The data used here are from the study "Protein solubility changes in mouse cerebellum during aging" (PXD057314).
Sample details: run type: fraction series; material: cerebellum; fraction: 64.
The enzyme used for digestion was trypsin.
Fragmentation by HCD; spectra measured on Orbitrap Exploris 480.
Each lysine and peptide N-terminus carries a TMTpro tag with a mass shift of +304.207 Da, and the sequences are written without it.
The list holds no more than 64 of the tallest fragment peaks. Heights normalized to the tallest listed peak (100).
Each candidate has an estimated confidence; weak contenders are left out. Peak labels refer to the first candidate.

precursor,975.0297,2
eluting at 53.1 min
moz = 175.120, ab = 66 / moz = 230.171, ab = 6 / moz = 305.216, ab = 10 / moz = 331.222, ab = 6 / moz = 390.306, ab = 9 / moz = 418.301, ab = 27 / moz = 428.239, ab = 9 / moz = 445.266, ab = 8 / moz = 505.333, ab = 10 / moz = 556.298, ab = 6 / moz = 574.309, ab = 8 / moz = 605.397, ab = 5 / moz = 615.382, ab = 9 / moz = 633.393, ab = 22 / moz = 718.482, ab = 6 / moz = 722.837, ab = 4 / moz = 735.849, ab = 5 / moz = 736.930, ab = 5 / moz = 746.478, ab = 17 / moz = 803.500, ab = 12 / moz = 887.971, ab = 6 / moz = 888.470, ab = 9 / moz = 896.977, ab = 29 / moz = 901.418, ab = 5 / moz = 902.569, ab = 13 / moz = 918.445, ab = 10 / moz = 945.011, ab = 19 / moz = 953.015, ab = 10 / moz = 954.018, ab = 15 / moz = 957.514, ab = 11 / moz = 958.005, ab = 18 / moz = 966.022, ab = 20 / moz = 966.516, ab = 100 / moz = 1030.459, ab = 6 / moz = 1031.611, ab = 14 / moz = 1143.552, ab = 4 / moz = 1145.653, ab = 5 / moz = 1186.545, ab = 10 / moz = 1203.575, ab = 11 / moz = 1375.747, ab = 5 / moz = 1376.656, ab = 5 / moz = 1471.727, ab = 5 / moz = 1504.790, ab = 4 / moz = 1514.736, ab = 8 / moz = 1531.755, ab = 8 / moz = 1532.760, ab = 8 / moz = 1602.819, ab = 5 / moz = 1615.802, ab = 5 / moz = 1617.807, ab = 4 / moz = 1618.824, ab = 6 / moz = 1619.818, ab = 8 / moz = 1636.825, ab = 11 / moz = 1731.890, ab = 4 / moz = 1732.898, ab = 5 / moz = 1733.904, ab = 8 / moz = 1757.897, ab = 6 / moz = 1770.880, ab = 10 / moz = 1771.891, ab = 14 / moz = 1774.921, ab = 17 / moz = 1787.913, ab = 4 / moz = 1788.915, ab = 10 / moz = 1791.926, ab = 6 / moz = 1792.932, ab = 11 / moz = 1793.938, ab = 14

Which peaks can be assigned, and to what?
y1 175.120, intact tag 305.216, y2 331.222, a1 390.306, b1 418.301, y3-NH3 428.239, y3 445.266, b2 505.333, y4-H2O 556.298, y4 574.309, a3 605.397, b3-H2O 615.382, b3 633.393, a4 718.482, b4 746.478, b5 803.500, b13²⁺ 887.971, b13²⁺ iso1 888.470, y7-NH3 901.418, b6 902.569, y7 918.445, precursor-H2O²⁺ 966.022, precursor-NH3²⁺ 966.516, y8-NH3 1030.459, b7 1031.611, b8 1145.653, y10-NH3 1186.545, y10 1203.575, b10 1375.747, b11 1504.790, y13-NH3 1514.736, y13 1531.755, y13 iso1 1532.760, b12 1618.824, b12 iso1 1619.818, b13-NH3 1757.897, b13 1774.921

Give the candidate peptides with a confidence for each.
LSQIGVENTEENRR (prob. 99%)